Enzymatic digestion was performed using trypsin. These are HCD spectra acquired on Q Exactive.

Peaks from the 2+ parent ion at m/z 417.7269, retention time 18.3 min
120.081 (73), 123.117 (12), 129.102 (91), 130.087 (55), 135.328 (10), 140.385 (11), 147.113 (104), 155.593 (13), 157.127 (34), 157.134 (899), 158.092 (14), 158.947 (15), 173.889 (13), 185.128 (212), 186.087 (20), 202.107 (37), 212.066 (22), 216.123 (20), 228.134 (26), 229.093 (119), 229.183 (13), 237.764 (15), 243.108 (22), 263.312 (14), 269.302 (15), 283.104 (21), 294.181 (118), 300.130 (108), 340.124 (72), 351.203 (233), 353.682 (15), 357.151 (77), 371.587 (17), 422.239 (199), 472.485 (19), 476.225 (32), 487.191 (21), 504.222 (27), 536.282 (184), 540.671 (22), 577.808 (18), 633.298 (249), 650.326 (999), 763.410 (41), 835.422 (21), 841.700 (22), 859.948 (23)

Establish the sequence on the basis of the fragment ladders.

A precursor at m/z 417.7269 with charge 2+ means a neutral mass of 833.439 Da.

For the y series, read from the C-terminus and start from water plus a proton (19.018):
y1 147.113: +128.095 = K
y2 294.181: +147.068 = F
y3 351.203: +57.022 = G
y4 422.239: +71.036 = A
y5 536.282: +114.043 = N
y6 650.326: +114.044 = N
y7 763.410: +113.084 = L/I
What is left from the last y ion to MH+: 71.04 = A

Match: ALNNAGFK, calculated mass 833.440 Da. The masses do not tell L from I, so that choice is not read from the ladders.

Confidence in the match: 0.99
Fragment matches:
120.081 imm(F)
129.102 y1-H2O+
130.087 y1-NH3+
147.113 y1+
157.134 a2+
158.092 int(NA-CO)
185.128 b2+
186.087 int(NA)
228.134 int(LN)
229.093 int(NN)
243.108 int(NAG)
294.181 y2+
300.130 int(NNA)
351.203 y3+
357.151 int(NNAG)
422.239 y4+
536.282 y5+
633.298 y6-NH3+
650.326 y6+
763.410 y7+